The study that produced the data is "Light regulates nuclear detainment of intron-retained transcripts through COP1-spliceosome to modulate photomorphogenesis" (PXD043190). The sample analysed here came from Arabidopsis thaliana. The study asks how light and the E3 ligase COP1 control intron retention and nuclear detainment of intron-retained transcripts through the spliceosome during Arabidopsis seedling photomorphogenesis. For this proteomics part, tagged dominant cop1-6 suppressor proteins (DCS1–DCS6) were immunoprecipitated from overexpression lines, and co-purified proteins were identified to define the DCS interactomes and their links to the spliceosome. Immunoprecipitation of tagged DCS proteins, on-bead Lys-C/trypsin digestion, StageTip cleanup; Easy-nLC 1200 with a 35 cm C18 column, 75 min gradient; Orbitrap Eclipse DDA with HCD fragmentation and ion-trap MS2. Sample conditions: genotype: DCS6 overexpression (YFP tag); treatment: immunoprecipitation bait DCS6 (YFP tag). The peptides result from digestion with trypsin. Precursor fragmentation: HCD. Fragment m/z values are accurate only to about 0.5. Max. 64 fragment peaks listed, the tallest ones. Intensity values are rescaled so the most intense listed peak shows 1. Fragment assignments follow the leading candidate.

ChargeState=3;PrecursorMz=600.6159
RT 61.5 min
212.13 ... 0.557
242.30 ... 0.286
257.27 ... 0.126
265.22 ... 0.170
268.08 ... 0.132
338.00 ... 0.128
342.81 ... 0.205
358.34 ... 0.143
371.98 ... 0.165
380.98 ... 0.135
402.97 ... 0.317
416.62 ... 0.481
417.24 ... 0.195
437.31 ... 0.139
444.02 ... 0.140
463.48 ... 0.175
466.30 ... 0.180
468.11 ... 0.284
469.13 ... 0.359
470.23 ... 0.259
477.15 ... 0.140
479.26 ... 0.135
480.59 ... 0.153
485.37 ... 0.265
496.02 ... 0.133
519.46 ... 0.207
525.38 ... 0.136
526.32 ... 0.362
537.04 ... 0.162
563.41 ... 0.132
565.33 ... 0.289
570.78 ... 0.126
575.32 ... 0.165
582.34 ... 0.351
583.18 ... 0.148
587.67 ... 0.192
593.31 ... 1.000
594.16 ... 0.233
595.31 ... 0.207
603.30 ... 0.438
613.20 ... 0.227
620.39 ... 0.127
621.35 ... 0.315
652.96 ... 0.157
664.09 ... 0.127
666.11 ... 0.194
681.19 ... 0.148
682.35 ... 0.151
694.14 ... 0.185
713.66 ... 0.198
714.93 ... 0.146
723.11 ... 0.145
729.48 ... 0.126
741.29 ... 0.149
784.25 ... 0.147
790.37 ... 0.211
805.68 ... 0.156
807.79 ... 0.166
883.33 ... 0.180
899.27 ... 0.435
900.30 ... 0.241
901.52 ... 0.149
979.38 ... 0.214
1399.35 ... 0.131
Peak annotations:
526.32	y4
613.20	y5 +S
784.25	y7 +GN
899.27	y8 +D
694.14	y13++
485.37	b5
582.34	b6 +P
268.08	b3-H2O
565.33	b6-NH3
583.18	b6 13C
900.30	y8 13C
Peptide call: GDLQAPVGYDGNSFGFR 0.99
PTMs: none; Formula: C80H114N22O26; Calculated monoisotopic mass: 1798.8275 Da; Precursor mass error: -0.9 ppm; Explained intensity: 20%; Cleavages seen: 7 of 16; Measured neutral mass: 1798.826 Da